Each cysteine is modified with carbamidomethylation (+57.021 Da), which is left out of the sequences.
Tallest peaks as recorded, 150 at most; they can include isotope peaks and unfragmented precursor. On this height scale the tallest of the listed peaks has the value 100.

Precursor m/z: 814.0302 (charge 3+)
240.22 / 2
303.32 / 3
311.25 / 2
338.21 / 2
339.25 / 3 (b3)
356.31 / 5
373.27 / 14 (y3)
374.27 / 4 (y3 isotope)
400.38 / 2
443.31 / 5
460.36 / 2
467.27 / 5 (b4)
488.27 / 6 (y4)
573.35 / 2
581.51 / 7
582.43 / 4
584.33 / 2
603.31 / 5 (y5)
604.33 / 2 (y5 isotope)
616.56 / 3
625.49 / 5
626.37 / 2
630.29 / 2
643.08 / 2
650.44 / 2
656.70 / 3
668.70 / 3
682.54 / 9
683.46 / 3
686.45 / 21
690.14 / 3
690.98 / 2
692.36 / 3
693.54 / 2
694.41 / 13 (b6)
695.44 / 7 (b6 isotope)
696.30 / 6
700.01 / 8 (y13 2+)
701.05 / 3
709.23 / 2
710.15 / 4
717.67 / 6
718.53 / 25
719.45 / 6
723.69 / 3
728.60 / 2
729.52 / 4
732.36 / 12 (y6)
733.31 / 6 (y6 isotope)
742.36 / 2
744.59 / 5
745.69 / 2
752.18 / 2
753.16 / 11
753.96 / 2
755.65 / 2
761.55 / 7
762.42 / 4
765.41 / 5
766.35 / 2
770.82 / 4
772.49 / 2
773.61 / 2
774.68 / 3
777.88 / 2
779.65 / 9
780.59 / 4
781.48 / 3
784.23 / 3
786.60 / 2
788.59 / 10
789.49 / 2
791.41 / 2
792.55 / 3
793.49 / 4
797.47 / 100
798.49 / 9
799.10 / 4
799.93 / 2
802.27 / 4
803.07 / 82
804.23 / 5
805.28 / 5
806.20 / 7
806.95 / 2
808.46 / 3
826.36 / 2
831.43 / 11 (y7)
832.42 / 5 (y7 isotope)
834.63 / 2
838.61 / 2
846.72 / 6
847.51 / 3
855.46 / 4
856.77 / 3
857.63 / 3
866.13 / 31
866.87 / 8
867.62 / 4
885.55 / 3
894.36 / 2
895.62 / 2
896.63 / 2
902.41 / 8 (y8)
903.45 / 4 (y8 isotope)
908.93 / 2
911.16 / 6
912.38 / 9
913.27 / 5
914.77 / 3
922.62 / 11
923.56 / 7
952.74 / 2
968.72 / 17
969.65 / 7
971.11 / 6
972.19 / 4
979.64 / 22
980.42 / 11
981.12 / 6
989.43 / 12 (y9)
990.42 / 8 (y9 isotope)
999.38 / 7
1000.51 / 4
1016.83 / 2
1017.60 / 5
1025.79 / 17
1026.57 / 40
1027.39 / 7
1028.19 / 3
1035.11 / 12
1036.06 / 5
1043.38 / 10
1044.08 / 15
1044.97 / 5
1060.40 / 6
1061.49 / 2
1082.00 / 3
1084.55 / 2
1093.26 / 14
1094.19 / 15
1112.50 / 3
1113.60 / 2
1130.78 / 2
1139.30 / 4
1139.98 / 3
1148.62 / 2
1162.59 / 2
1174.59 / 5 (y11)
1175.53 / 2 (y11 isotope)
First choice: (pyro)-QQVQNLSNM(ox)SHNASAVEDDPEK
Certainty: very strong
Modifications: cyclisation to pyroglutamate on the N-terminus and oxidation on M9
Formula: C98H154N30O41S
Calculated monoisotopic mass: 2439.0608 Da
Precursor mass error: +3.2 ppm
Observed mass: 2439.069 Da

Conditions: The sample was prepared from Magallana gigas. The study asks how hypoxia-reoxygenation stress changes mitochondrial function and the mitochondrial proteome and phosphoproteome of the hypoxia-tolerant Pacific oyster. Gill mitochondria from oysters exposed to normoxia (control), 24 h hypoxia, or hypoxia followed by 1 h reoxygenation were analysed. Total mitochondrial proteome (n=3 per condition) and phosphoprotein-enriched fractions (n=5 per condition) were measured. Sample details: material: gill mitochondria; extract: phosphoprotein-enriched mitochondrial proteins. The proteins had been digested by trypsin. Fragments were measured at unit resolution, so match them within 0.5 m/z.